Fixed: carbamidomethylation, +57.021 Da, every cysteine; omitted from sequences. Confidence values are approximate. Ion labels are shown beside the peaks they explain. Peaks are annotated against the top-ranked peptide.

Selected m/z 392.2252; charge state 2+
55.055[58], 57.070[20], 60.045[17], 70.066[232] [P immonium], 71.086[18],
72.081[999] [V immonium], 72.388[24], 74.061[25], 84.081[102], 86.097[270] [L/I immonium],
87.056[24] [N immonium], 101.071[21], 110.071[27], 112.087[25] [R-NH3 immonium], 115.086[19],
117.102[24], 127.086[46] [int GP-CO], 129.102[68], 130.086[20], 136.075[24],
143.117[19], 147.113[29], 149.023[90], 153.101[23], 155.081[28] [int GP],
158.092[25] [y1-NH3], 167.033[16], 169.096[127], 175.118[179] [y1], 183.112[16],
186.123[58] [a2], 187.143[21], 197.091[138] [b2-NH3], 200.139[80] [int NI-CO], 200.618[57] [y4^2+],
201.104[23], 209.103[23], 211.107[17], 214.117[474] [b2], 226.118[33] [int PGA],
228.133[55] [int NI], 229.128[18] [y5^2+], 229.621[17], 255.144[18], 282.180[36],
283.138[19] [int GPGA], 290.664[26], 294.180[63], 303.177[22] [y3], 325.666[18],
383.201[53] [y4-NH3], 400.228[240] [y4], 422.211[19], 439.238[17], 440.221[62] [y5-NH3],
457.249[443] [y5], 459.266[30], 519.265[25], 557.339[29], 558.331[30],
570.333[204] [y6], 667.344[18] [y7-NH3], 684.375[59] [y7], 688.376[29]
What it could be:
- VNIGPGAR (prob. 99%)
Mass error: -5.1 ppm; Share of listed intensity explained: 76%; Bonds covered: 6 of 7; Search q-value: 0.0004; Protein match: Uncharacterized protein (NITMOv2_1400, A0A0K2GB61); Observed mass: 782.436 Da

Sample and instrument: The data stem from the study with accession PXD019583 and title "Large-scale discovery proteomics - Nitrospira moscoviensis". The sample under study is from Nitrospira moscoviensis. Conditions of this sample: run type: fraction series; strain: M-1; genome: NZ_CP011801.1; material: cells; medium: NOB mineral salts medium with nitrite; setting: membrane bioreactor, steady state; extract: soluble protein fraction, high pH reversed-phase fractionated; fraction: high pH fraction 3. The peptides come from proteins digested with trypsin. Note that the instrument was Q Exactive.